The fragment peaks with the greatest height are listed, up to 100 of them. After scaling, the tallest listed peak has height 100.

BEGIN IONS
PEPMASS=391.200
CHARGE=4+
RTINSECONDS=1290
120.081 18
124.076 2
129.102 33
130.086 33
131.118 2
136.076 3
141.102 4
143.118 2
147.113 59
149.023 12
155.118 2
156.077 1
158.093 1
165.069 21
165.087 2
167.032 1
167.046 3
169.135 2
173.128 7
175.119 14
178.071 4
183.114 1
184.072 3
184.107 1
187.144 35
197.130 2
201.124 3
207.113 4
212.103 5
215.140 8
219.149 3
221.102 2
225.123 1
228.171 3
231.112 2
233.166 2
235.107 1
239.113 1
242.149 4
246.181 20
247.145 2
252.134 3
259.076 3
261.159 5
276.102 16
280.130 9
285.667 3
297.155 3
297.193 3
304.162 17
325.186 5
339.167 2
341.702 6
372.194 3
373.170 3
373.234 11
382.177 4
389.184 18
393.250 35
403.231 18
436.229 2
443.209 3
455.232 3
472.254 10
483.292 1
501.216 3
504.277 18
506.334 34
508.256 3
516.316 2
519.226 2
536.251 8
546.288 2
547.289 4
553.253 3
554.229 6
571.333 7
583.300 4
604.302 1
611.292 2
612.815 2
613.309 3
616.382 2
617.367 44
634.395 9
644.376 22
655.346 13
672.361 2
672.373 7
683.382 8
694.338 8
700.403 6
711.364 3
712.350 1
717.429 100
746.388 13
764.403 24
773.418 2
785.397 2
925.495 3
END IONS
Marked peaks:
* 175.119 = y(1) +R
* 304.162 = y(2) +E
* 403.231 = y(3) +V
* 504.277 = y(4) +T
* 508.256 = y(8)^2
* 339.167 = y(8)^3
* 215.140 = b(2) +TL
* 547.289 = b(5) +QFG
* 694.338 = b(12)^2
* 158.093 = y(1)-17
* 672.373 = y(6)-18
* 197.130 = b(2)-18
* 325.186 = b(3)-18
* 472.254 = b(4)-18
* 187.144 = a(2)
* 120.081 = imm F
Call: TLQFGH(cam)MSVTVER, 30%; alternatively TLQFGHM(cam)SVTVER, 5%
These differ only in where the modification sits.

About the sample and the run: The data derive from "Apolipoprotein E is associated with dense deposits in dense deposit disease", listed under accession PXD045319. Origin (species): Homo sapiens. Experimental condition: material: laser-microdissected glomeruli (FFPE kidney biopsy). Protein cleavage by trypsin.